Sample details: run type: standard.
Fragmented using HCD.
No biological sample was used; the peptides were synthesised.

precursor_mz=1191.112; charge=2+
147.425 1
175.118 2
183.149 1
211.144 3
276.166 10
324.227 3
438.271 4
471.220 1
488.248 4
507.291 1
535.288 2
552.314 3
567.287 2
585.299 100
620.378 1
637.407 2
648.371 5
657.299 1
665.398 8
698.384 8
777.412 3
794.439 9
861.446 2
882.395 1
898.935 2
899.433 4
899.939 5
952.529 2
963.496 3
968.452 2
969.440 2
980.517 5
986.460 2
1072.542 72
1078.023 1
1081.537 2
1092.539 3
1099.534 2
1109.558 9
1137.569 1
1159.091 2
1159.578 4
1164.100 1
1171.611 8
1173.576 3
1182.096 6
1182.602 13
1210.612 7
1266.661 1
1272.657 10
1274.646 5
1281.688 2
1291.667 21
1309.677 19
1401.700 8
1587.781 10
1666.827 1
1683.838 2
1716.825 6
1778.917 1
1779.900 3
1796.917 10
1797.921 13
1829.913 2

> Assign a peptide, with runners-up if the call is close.
PIINNLEWETVPNYLPPDTR, probability 0.99

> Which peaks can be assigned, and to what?
175.118 y1, 183.149 a2, 211.144 b2, 276.166 y2, 324.227 b3, 438.271 b4, 471.220 y4-NH3, 488.248 y4, 535.288 b5-NH3, 552.314 b5, 567.287 y5-H2O, 585.299 y5, 637.407 a6, 648.371 b6-NH3, 665.398 b6, 698.384 y6, 777.412 b7-NH3, 794.439 b7, 861.446 y7, 952.529 a8, 963.496 b8-NH3, 980.517 b8, 1072.542 y9, 1092.539 b9-NH3, 1109.558 b9, 1171.611 y10, 1182.096 precursor-H2O++, 1182.602 precursor-NH3++, 1210.612 b10, 1272.657 y11, 1281.688 a11, 1291.667 b11-H2O, 1309.677 b11, 1401.700 y12, 1587.781 y13, 1683.838 b14, 1716.825 y14, 1778.917 b15-H2O, 1779.900 b15-NH3, 1796.917 b15, 1797.921 b15 isotope, 1829.913 y15